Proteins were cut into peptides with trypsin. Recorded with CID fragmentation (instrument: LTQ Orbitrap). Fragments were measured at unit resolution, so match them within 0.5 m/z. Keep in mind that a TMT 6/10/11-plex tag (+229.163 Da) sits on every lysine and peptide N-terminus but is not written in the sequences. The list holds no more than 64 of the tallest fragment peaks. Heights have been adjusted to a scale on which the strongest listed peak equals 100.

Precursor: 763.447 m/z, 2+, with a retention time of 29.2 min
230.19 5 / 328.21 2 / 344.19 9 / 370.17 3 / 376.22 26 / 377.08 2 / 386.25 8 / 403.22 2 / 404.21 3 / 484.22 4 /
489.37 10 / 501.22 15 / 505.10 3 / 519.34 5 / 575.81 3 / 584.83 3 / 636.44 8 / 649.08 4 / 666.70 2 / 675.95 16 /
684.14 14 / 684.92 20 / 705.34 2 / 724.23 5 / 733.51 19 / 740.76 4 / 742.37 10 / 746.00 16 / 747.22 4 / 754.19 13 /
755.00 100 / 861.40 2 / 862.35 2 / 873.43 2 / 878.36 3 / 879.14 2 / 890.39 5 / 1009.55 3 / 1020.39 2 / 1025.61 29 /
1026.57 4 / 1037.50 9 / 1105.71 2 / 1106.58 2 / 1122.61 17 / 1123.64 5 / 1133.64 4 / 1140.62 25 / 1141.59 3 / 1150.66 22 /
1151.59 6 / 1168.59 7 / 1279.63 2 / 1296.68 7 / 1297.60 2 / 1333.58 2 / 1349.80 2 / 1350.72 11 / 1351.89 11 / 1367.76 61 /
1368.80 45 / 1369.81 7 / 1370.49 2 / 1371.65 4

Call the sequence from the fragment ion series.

Precursor neutral mass is 1524.879 Da (m/z 763.447, charge state 2+).

y-ion series, C-terminus onward, starting at 19.018 (water plus a proton):
y1 376.22: +357.20 = K(+229.16)
y2 489.37: +113.15 = L/I
y3 636.44: +147.07 = F
y 1025.61: +389.17 = a gap (residues unknown)
y 1140.62: +115.01 = D
What remains between the final y ion and the whole peptide (MH+)? 385.27 = R with the terminal +229.16

The b ladder begins at 1.007 (a proton) and is read from the N-terminus:
b1 386.25: +385.24 = R with the terminal +229.16
b2 501.22: +114.97 = D
b 890.39: +389.17 = a gap (residues unknown)
b 1037.50: +147.11 = F
b 1150.66: +113.16 = L/I
From the final b ion to the whole peptide (MH+ minus water): 357.22 = K(+229.16)

The steps fix RD{389.17}FLK, where a mass stands for residues that they leave open. L stands for leucine or isoleucine, which have the same mass.

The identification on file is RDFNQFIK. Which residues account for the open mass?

- FNQ: calculated 389.170, observed 389.17
Peptide mass: 1524.882 Da (calculated).

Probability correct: 99%
Matched peaks:
  1025.61 y6
  376.22 y1
  1140.62 y7
  1150.66 b7
  1122.61 y7-H2O or a7
  501.22 b2
  754.19 parent-H2O²⁺
  489.37 y2
  1037.50 b6
  386.25 b1
  636.44 y3
  1151.59 b7 13C
  890.39 b5
  484.22 b2-NH3
  1026.57 y6 13C
  1133.64 b7-NH3
  1141.59 y7 13C
  1009.55 a6
  861.40 y5-NH3
  873.43 b5-NH3
  377.08 y1 13C